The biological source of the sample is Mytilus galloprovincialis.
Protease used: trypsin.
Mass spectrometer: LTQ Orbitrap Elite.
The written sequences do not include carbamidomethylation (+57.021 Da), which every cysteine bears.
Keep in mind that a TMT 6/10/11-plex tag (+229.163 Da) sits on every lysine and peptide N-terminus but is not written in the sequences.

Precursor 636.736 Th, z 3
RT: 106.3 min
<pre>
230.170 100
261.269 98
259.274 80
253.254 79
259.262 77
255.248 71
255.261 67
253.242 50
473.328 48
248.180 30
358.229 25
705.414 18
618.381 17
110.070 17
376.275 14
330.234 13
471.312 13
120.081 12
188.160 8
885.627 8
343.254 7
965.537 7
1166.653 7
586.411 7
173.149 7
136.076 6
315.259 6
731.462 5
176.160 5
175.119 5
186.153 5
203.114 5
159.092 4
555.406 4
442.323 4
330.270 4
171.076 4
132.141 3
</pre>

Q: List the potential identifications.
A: QIFSPYKLPK
Assignment confidence: almost certain, 99%

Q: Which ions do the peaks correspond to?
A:
230.17  intact tag
473.33  y2
358.23  b1
705.41  b4
618.38  b3
376.28  y1
330.23  a1
471.31  b2
120.08  immonium F
965.54  b6
586.41  y3
136.08  immonium Y

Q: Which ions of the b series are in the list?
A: b1, b2, b3, b4 and b6.

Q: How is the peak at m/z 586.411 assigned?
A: The signal at m/z 586.411 is annotated y3: the last 3 residues (LPK), charge 1+.

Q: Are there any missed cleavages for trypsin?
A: 1 left uncut: after K7.

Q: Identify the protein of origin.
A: Uncharacterized protein (MGAL_10B079211, A0A8B6EH93), residues 9960 to 9969 (other genes whose proteins hold it: 1).